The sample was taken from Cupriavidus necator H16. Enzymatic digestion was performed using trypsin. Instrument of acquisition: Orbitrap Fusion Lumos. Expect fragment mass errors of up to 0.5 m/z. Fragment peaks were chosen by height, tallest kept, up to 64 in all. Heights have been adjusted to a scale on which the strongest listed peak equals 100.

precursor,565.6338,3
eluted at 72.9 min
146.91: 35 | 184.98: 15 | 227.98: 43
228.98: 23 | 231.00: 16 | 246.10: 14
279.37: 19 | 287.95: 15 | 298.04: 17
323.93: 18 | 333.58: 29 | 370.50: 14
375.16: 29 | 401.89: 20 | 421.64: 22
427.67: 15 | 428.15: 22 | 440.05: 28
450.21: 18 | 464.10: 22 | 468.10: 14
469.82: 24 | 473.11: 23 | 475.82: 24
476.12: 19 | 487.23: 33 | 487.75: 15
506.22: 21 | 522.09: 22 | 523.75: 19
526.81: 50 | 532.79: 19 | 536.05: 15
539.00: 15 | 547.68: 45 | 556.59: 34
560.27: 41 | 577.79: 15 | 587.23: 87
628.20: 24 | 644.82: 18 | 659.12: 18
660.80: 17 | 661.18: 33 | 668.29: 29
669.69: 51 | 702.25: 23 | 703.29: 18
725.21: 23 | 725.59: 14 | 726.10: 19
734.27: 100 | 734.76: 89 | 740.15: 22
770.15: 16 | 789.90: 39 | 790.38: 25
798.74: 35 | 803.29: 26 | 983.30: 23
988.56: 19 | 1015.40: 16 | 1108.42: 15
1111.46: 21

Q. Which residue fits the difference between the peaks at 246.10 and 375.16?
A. Observed difference: 129.06. Matching residue: glutamate (E). Residue mass: 129.04.

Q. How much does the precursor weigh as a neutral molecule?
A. 1693.880 Da = 3 × (m/z − 1.00728).

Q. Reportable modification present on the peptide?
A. No, none.

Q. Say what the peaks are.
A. b2 = 227.98, y2 = 246.10, y3 = 375.16, b7 2+ = 421.64, y7 2+ = 428.15, b4-NH3 = 468.10, y13 3+ = 532.79, y9 2+ = 556.59, y5 = 560.27, b11 2+ = 661.18, y11 2+ = 669.69, b12 2+ or y12-H2O 2+ = 725.21, y12 2+ = 734.27, y13 2+ = 798.74, y8 = 983.30, b8 = 988.56, y9 = 1111.46

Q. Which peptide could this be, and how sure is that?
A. VQEQVKEFFGKEAR
Match confidence: 99%

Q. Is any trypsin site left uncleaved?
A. After K6 and K11; 2 in total.